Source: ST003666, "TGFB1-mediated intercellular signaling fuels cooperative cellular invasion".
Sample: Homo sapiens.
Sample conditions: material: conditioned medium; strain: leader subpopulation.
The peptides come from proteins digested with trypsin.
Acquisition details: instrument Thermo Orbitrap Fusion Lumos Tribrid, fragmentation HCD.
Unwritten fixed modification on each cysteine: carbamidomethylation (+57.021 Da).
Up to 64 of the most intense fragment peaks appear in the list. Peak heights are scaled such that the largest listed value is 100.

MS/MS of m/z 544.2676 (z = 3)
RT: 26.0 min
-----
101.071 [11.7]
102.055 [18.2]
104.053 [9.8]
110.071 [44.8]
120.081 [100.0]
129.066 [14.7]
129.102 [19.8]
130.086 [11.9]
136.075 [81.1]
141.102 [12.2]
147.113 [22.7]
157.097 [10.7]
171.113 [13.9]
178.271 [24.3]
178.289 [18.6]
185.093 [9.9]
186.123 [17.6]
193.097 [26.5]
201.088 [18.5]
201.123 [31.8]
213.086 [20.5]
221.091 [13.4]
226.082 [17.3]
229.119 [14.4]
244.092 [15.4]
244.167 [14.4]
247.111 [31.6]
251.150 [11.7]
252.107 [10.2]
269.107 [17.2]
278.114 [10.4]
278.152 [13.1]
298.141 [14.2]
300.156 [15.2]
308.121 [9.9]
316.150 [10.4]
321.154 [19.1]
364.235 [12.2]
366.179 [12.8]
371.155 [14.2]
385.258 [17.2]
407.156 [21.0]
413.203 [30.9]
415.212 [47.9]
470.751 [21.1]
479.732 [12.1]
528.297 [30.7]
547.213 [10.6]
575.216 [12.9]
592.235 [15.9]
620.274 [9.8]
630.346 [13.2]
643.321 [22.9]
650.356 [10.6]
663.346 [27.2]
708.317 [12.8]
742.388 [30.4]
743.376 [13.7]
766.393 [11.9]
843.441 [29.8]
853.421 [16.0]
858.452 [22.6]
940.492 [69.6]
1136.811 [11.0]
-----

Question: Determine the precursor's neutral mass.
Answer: Subtract 1.00728 from the m/z and multiply the result by 3: 1629.781 Da.

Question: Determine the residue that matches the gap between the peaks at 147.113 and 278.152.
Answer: That is a gap of 131.039, so it matches methionine (M) (residue mass 131.040).

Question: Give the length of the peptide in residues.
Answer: 15 residues long.

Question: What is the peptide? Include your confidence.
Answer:
#1 AGGYENVPTVDIHMK: 0.99

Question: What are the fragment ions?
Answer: 136.075: imm Y, 940.492: y8, 415.212: y3, 110.071: imm H, 413.203: int PTVD, 528.297: y4, 742.388: y6, 843.441: y7, 663.346: int PTVDIH, 643.321: y5, 147.113: y1, 470.751: y8^2, 407.156: int YEN, 129.102: y1-H2O, 102.055: imm E, 592.235: b6, 129.066: b2, 298.141: int TVD-H2O, 278.152: y2, 366.179: int DIH, 130.086: y1-NH3, 101.071: a2, 278.114: int GGY, 316.150: int TVD, 104.053: imm M

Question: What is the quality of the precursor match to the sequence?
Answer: The m/z should be 544.2680 in theory, so the error is -0.7 ppm.

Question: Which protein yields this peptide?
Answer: Multifunctional procollagen lysine hydroxylase and glycosyltransferase LH3 (PLOD3, O60568), residues 601 to 615.

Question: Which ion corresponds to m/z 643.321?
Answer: m/z 643.321 is labelled y5, which refers to the last 5 residues (DIHMK), charge 1+.